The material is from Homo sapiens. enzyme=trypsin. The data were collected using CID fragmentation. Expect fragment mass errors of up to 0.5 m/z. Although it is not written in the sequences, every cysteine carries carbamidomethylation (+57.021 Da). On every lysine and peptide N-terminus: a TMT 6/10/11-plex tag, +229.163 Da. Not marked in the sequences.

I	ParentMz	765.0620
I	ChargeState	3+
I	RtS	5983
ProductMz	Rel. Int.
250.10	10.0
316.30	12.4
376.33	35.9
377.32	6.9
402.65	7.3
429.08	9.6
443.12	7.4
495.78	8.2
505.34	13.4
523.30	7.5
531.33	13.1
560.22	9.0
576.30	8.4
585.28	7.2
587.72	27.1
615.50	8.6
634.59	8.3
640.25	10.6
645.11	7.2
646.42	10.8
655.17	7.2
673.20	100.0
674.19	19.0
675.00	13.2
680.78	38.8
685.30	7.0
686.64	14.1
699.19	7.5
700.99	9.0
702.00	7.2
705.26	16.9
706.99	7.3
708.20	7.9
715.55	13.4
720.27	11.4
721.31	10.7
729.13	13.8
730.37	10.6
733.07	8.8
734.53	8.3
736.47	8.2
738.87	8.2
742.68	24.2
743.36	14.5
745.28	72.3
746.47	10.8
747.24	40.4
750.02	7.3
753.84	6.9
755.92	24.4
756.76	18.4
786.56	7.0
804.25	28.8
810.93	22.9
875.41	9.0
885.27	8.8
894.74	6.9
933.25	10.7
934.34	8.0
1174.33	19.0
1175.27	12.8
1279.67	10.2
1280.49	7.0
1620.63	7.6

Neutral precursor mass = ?
The value is 2292.164 Da, the product of (m/z − 1.00728) and 3.

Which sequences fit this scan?
1. GMWASLDALWEMPAEK 0.99

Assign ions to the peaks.
673.20: y4, 745.28: b11++, 680.78: b10++, 376.33: y1, 804.25: y5, 587.72: b9++, 810.93: b12++, 674.19: y4 iso1, 1174.33: b9, 505.34: y2, 531.33: b8++, 1175.27: b9 iso1, 933.25: y6, 560.22: y7++, 875.41: b6, 576.30: y3, 495.78: b7++, 736.47: b11-H2O++, 934.34: y6 iso1, 1620.63: b12, 402.65: y5++, 655.17: y4-H2O, 894.74: b14++, 377.32: y1 iso1

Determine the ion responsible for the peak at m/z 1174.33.
m/z 1174.33 represents b9, namely the first 9 residues (GMWASLDAL), charge 1+.

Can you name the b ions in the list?
b6, b7, b8, b9, b10, b11, b12 and b14.

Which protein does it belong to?
CAAX prenyl protease 1 homolog (ZMPSTE24, O75844), residues 2 to 17.

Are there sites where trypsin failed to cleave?
No.